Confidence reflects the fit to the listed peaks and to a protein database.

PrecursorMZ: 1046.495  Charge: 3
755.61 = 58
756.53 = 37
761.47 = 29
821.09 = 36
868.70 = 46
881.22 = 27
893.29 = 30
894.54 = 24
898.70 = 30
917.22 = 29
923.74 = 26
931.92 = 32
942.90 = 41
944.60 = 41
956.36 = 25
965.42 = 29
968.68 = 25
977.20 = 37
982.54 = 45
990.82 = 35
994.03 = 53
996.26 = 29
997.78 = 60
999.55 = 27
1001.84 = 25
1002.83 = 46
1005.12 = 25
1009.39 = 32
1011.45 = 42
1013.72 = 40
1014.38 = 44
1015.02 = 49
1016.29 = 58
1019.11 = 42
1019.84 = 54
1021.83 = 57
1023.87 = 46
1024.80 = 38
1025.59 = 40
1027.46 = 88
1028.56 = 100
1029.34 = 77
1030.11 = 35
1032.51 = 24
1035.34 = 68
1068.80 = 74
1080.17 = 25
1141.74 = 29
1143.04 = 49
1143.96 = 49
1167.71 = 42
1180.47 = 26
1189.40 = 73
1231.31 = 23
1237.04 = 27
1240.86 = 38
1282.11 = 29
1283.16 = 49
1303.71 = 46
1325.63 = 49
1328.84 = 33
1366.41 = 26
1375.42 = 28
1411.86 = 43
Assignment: ASSASEDIHENVEEEQTNVTVIHEVSQR
Probability correct: 0.90
Modified residues: none; Formula: C128H205N39O53; Share of listed intensity explained: 21%; Cleavages seen: 10 of 27
Matched peaks:
755.61 = 58 "y6"
756.53 = 37 "y6 isotope"
761.47 = 29 "b8"
821.09 = 36 "?"
868.70 = 46 "y7"
881.22 = 27 "?"
893.29 = 30 "?"
894.54 = 24 "?"
898.70 = 30 "b9"
917.22 = 29 "b25+++"
923.74 = 26 "?"
931.92 = 32 "?"
942.90 = 41 "?"
944.60 = 41 "?"
956.36 = 25 "?"
965.42 = 29 "?"
968.68 = 25 "?"
977.20 = 37 "?"
982.54 = 45 "?"
990.82 = 35 "?"
994.03 = 53 "?"
996.26 = 29 "?"
997.78 = 60 "?"
999.55 = 27 "?"
1001.84 = 25 "?"
1002.83 = 46 "?"
1005.12 = 25 "?"
1009.39 = 32 "?"
1011.45 = 42 "?"
1013.72 = 40 "?"
1014.38 = 44 "?"
1015.02 = 49 "?"
1016.29 = 58 "?"
1019.11 = 42 "?"
1019.84 = 54 "?"
1021.83 = 57 "?"
1023.87 = 46 "?"
1024.80 = 38 "?"
1025.59 = 40 "?"
1027.46 = 88 "?"
1028.56 = 100 "?"
1029.34 = 77 "?"
1030.11 = 35 "?"
1032.51 = 24 "?"
1035.34 = 68 "?"
1068.80 = 74 "y9"
1080.17 = 25 "?"
1141.74 = 29 "b11"
1143.04 = 49 "?"
1143.96 = 49 "?"
1167.71 = 42 "y10"
1180.47 = 26 "y20-H2O++"
1189.40 = 73 "y20++"
1231.31 = 23 "?"
1237.04 = 27 "y21-H2O++"
1240.86 = 38 "b12"
1282.11 = 29 "y11"
1283.16 = 49 "?"
1303.71 = 46 "?"
1325.63 = 49 "?"
1328.84 = 33 "?"
1366.41 = 26 "?"
1375.42 = 28 "?"
1411.86 = 43 "?"

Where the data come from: Taxonomy: Selaginella moellendorffii. Sample details: run type: fraction series; material: green tissue; extract: native protein extract, size exclusion chromatography; fraction: SEC fraction 05. Protease used: trypsin. Spectra were acquired on Orbitrap Fusion Lumos. The fragment scans are low resolution (about ±0.5 m/z).